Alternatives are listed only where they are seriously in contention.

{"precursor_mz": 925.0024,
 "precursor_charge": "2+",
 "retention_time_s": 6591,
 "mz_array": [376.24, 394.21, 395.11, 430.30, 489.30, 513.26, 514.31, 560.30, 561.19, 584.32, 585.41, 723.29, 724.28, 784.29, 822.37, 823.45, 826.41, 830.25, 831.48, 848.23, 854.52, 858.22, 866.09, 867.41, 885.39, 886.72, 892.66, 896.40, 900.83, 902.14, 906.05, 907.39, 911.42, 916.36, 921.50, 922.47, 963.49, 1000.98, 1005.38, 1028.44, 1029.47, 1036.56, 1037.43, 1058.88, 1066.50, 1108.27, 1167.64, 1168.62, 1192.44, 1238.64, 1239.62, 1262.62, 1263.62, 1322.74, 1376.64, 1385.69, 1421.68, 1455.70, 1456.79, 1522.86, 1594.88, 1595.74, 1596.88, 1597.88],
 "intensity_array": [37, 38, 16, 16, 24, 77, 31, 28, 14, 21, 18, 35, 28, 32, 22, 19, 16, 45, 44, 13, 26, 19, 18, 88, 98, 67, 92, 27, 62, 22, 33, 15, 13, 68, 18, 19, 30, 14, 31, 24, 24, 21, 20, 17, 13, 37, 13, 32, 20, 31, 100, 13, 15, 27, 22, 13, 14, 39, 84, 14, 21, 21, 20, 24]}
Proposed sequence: [+229.1629]-TVT[+79.9663]AMDVVYALK[+229.1629]
Conf.: moderate
Alternatives: [+229.1629]-T[+79.9663]VTAMDVVYALK[+229.1629] (very low)
Same sequence; the site is what is uncertain.
From protein: Histone H4 (H4C1, P62805) | Protein's organism: Homo sapiens | Neutral mass: 1847.990 Da
Peak identities for the first candidate: 376.24 -> y1+ +K[+229.1629]; 489.30 -> y2+ +L; 560.30 -> y3+ +A; 723.29 -> y4+ +Y; 822.37 -> y5+ +V; 921.50 -> y6+ +V; 1036.56 -> y7+ +D; 1167.64 -> y8+ +M; 1238.64 -> y9+ +A; 430.30 -> b2+ +[+229.1629]-TV; 513.26 -> b3-H3PO4+; 584.32 -> b4-H3PO4+; 830.25 -> b6-H3PO4+; 1028.44 -> b8-H3PO4+; 1262.62 -> b10-H3PO4+; 1455.70 -> b11-H2O+; 916.36 -> p-H2O++; 514.31 -> b3-H3PO4+ M+1; 561.19 -> y3+ M+1

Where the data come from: The material is from Homo sapiens. Digested with trypsin. Acquisition details: instrument Orbitrap Fusion Lumos, fragmentation CID. Fragment m/z values are accurate only to about 0.5.